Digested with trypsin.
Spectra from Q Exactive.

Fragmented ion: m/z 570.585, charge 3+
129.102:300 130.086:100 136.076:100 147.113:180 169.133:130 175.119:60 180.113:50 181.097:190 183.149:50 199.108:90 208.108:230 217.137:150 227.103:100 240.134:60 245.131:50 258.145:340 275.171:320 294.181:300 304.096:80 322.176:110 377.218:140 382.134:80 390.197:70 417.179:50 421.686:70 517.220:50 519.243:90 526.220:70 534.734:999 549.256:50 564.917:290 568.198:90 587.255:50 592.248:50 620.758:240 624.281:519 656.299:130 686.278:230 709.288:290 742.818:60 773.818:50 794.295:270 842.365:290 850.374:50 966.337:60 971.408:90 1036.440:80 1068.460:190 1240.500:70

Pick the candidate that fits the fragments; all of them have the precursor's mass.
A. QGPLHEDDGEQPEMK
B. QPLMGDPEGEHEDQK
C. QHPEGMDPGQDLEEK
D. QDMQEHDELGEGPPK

Chosen: B (QPLMGDPEGEHEDQK).

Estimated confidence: firm, 99%
Peak labels: y1 (147.113) | y2 (275.171) | y3 (390.197) | y4 (519.243) | y5 (656.299) | y7 (842.365) | y7^2 (421.686) | y8 (971.408) | y9 (1068.460) | y9^2 (534.734) | y10^2 (592.248) | y11 (1240.500) | y11^2 (620.758) | y12^2 (686.278) | y13^2 (742.818) | y1-H2O (129.102) | y1-NH3 (130.086) | y2-NH3 (258.145) | y9-NH3^2 (526.220) | b2-H2O (208.108) | b3-NH3 (322.176) | b6-H2O (624.281) | b8-H2O (850.374) | b10-H2O (1036.440) | b11-H2O^2 (587.255) | b13-H2O^2 (709.288) | parent-NH3^3 (564.917) | internal PE-CO (199.108) | internal LM-CO (217.137) | internal PE (227.103) | internal LM (245.131) | internal MGD (304.096) | internal HED (382.134) | internal LMGD (417.179)